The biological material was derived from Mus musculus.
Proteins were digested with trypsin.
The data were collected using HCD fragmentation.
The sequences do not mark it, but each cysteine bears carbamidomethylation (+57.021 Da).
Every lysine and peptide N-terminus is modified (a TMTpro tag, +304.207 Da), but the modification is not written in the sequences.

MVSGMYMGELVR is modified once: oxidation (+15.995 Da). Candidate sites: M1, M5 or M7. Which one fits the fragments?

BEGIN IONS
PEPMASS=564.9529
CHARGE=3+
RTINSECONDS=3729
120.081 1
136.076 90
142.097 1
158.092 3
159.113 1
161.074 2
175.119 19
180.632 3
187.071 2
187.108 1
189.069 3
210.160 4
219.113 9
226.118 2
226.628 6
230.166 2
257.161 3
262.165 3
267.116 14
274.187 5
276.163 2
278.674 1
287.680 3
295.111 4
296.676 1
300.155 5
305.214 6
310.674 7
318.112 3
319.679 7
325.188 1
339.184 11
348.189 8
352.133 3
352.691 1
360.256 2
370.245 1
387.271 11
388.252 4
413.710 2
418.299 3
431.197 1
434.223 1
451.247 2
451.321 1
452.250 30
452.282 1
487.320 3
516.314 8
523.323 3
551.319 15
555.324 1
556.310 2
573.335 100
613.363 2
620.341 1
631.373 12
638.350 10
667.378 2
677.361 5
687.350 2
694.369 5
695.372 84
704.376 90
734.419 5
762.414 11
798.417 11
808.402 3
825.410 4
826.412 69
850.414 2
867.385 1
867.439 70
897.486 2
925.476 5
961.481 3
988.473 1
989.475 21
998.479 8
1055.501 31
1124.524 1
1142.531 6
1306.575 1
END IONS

Modification at M1 explains b1 at 452.250, b4 at 695.372 and y9 at 1055.501; modification at M5 does not. Compatible with b4 at 695.372, y6 at 704.376 and y7 at 867.439: M1. Not compatible: M7. The modification lies on M1, hence M[Oxidation]VSGMYMGELVR.

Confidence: very high
Ions assigned: [(175.119, "y1 +R"), (274.187, "y2 +V"), (387.271, "y3 +L"), (516.314, "y4 +E"), (573.335, "y5 +G"), (704.376, "y6 +M"), (352.691, "y6 2+"), (867.439, "y7 +Y"), (434.223, "y7 2+"), (998.479, "y8 +M"), (1055.501, "y9 +G"), (1142.531, "y10 +S"), (452.250, "b1 +M[Oxidation]"), (551.319, "b2 +V"), (638.350, "b3 +S"), (695.372, "b4 +G"), (826.412, "b5 +M"), (989.475, "b6 +Y"), (1306.575, "b9 +MGE"), (158.092, "y1-NH3"), (257.161, "y2-NH3"), (370.245, "y3-NH3"), (555.324, "y5-H2O"), (556.310, "y5-NH3"), (687.350, "y6-NH3"), (850.414, "y7-NH3"), (1124.524, "y10-H2O"), (487.320, "b2-CH4SO"), (620.341, "b3-H2O"), (631.373, "b4-CH4SO"), (677.361, "b4-H2O"), (762.414, "b5-CH4SO"), (808.402, "b5-H2O"), (925.476, "b6-CH4SO"), (523.323, "a2"), (667.378, "a4"), (798.417, "a5"), (961.481, "a6"), (159.113, "internal-VS-CO"), (161.074, "internal-GM-CO"), (187.071, "internal-GE"), (187.108, "internal-VS"), (189.069, "internal-GM"), (267.116, "internal-MY-CO"), (295.111, "internal-MY"), (300.155, "internal-GEL"), (318.112, "internal-MGE"), (352.133, "internal-GMY"), (431.197, "internal-MGEL"), (136.076, "Y immonium"), (305.214, "whole tag")]